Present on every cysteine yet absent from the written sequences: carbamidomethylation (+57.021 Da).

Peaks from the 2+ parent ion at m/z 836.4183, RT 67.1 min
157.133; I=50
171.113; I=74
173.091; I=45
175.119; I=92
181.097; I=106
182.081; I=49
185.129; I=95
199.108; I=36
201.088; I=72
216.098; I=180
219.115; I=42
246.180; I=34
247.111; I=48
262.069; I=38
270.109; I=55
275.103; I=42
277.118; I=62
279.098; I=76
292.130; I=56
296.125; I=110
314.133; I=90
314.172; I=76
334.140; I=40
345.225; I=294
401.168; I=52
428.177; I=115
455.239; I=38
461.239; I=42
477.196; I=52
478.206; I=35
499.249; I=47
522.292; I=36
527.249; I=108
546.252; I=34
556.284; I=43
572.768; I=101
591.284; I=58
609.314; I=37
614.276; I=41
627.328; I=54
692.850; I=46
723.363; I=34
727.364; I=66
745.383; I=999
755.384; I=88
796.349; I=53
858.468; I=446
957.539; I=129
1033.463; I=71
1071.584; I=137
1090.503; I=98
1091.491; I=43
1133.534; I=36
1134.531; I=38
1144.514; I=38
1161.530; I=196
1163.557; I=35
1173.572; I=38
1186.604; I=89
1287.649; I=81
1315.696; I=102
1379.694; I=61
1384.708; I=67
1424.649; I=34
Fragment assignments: 175.119 y1 +R, 345.225 y3 +GI, 745.383 y7, 858.468 y8 +L, 957.539 y9 +V, 1071.584 y10 +N, 1186.604 y11 +D, 1287.649 y12 +T, 1384.708 y13 +P, 692.850 y13++, 201.088 b2 +EA, 727.364 y7-H2O, 270.109 b3-H2O, 796.349 b8-H2O, 173.091 a2, 171.113 internal GI, 181.097 internal PT-H2O, 199.108 internal PT, 296.125 internal PTD-H2O, 314.133 internal PTD, 401.168 internal SPTD, 428.177 internal PTDN, 527.249 internal PTDNV
Suggested sequence: EASPTDNVLPSTDGIR
Probability: 90%
Also possible: -
Modified residues: none; Chemical formula: C69H114N20O28; Calculated monoisotopic mass: 1670.8111 Da; Cleavages seen: 10 of 15; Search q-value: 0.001; Taxon: Cupriavidus metallidurans; Precursor neutral mass: 1670.822 Da

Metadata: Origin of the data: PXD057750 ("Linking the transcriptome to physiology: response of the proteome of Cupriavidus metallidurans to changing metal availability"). Source organism: Cupriavidus metallidurans CH34. Sample conditions: medium: Tris-buffered mineral salt medium with sodium gluconate. Digestion protease: trypsin. Peptides were fragmented with HCD and the spectra were recorded on Orbitrap Exploris 480.